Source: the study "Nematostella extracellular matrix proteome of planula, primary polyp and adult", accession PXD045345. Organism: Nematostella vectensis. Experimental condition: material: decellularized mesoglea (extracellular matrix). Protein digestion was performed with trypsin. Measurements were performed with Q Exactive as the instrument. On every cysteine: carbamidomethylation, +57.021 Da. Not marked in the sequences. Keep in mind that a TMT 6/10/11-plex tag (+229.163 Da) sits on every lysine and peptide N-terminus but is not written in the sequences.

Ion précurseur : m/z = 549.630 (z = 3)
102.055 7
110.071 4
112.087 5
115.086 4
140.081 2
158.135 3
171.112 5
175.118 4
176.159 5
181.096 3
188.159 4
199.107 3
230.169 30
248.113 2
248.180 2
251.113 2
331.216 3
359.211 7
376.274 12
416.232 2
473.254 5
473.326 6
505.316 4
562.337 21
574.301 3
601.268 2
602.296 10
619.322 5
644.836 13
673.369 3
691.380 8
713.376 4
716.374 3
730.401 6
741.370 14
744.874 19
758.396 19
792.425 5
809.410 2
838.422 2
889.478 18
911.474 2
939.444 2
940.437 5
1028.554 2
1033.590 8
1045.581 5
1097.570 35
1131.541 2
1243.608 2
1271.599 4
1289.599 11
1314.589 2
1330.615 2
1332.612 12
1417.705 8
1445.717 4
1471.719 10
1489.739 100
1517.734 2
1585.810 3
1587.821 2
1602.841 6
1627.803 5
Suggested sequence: EGGERPTEGEK (secure, 99%)
PTMs: only the fixed ones | Chemical formula: C63[13C]8H117N17[15N]2O25 | Intensity explained: 41% | Cleavages seen: 10 of 10 | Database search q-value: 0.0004 | Source protein: Talin (NEMVEDRAFT_v1g159935, A7RL15)
Ion assignments: 102.055 [imm E] | 112.087 [imm R-NH3] | 230.169 [whole tag] | 331.216 [a1] | 359.211 [b1] | 376.274 [y1] | 416.232 [b2] | 473.254 [b3] | 505.316 [y2] | 562.337 [y3] | 574.301 [a4] | 602.296 [b4] | 644.836 [y10 2+] | 673.369 [y4-H2O] | 691.380 [y4] | 730.401 [a5] | 741.370 [b5-NH3] | 758.396 [b5] | 792.425 [y5] | 838.422 [b6-NH3] | 889.478 [y6] | 1028.554 [y7-NH3] | 1045.581 [y7] | 1243.608 [a10] | 1271.599 [b10]